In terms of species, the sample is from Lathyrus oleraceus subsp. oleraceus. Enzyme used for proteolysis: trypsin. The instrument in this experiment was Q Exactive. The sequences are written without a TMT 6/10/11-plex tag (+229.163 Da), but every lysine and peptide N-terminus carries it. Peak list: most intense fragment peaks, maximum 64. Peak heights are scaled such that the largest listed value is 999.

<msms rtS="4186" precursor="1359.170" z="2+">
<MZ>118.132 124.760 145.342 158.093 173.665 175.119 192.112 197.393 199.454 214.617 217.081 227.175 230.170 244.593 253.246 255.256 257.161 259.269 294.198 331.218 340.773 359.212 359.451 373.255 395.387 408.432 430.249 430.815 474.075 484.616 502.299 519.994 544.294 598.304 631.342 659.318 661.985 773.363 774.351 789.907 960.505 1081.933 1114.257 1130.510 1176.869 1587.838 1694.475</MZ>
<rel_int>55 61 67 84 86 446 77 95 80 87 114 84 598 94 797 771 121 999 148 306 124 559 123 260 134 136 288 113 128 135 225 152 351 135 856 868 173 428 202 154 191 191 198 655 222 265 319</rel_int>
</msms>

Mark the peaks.
659.318 [b(4)]; 631.342 [y(5)]; 1130.510 [b(8)]; 230.170 [whole tag]; 359.212 [b(1)]; 175.119 [y(1)]; 773.363 [b(5)]; 544.294 [b(3)]; 331.218 [a(1)]; 430.249 [b(2)]; 1587.838 [y(14)]; 373.255 [y(3)]; 502.299 [y(4)]; 960.505 [y(8)]; 257.161 [y(2)-NH3]; 217.081 [int. TD]; 227.175 [int. LI]; 158.093 [y(1)-NH3]

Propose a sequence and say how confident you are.
EANDNLEDASNELILTDEEVVR
Estimated probability: 99%

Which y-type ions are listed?
y1, y3, y4, y5, y8 and y14.

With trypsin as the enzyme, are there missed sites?
No site was missed.

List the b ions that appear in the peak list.
b1, b2, b3, b4, b5 and b8.

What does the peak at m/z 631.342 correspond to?
The ion at m/z 631.342 is y(5), corresponding to the last 5 residues (EEVVR), charge 1+.